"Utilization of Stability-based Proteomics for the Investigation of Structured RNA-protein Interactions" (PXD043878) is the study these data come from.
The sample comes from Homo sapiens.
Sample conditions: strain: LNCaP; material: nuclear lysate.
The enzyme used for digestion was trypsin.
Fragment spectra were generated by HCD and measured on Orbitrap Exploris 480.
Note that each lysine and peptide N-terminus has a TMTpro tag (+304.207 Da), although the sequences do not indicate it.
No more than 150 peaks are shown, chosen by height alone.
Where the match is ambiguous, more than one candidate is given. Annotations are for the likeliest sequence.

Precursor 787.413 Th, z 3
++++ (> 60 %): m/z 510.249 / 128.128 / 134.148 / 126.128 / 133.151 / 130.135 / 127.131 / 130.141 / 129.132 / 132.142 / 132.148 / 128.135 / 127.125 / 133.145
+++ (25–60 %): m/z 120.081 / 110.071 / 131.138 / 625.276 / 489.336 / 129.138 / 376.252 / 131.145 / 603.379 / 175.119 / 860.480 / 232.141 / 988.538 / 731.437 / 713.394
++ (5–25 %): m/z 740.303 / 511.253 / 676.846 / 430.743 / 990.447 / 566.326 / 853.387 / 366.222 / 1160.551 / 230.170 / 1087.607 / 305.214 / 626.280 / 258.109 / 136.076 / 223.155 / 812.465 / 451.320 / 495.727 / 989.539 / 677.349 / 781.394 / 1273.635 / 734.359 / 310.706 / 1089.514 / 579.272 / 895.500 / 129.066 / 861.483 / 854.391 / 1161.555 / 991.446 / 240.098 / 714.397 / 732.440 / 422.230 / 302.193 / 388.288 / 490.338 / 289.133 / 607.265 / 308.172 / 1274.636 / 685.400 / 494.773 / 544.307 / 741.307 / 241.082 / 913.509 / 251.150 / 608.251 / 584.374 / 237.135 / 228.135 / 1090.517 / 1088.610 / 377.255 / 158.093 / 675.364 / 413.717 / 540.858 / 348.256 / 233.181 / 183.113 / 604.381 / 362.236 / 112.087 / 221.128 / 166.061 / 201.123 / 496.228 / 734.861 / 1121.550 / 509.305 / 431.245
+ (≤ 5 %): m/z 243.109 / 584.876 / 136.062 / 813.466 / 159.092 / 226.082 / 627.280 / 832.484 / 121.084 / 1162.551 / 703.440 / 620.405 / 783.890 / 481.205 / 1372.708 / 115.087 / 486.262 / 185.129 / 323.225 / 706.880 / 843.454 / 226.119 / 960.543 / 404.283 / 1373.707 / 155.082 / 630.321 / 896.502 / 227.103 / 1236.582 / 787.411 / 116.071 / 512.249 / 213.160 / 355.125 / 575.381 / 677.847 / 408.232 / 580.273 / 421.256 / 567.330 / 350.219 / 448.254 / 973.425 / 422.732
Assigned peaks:
110.07  H immonium
112.09  R-NH3 immonium
120.08  F immonium
121.08  F immonium 13C
126.13  reporter
127.13  reporter
127.13  reporter
128.13  reporter
128.14  reporter
129.13  reporter
129.14  reporter
130.14  reporter
130.14  reporter
131.14  reporter
131.15  reporter
132.14  reporter
132.15  reporter
133.15  reporter
133.15  reporter
134.15  reporter
158.09  y1-NH3
175.12  y1
185.13  internal-IA
213.16  internal-VI
223.16  internal-HI-CO
228.14  internal-LN
237.14  internal-VH
240.10  internal-QE-H2O
243.11  internal-NQ
251.15  internal-HI
258.11  internal-QE
289.13  y2-NH3
305.21  intact tag
308.17  internal-AVH
348.26  a1
350.22  internal-VHI
376.25  b1
377.26  b1 13C
421.26  internal-IAVH
481.21  internal-HIDN[Deamidated]
489.34  b2
490.34  b2 13C
495.73  y8++
496.23  y8++ 13C
510.25  y4
511.25  y4 13C
575.38  a3
603.38  b3
604.38  b3 13C
608.25  y5-NH3
625.28  y5
626.28  y5 13C
627.28  y5 13C2
703.44  a4
731.44  b4
732.44  b4 13C
740.30  y6
741.31  y6 13C
787.41  prec+++
832.48  a5
843.45  b5-NH3
853.39  y7
854.39  y7 13C
860.48  b5
861.48  b5 13C
960.54  a6
973.43  y8-NH3
988.54  b6
989.54  b6 13C
990.45  y8
991.45  y8 13C
1087.61  b7
1088.61  b7 13C
1089.51  y9
1090.52  y9 13C
1160.55  y10
1161.56  y10 13C
1162.55  y10 13C2
1273.64  y11
1274.64  y11 13C
1372.71  y12
1373.71  y12 13C
Interpretation: ALNQEQVIAVHIDN[Deamidated]GFMR 99%
Mods: deamidation on N14; Formula: C97[13C]7H167N27[15N]2O31S; Intensity explained: 79%; Bonds covered: 15 of 17; Protein: GMP synthase [glutamine-hydrolyzing] (GMPS, P49915); Species: Homo sapiens; Order not shown by the fragments: G15-M17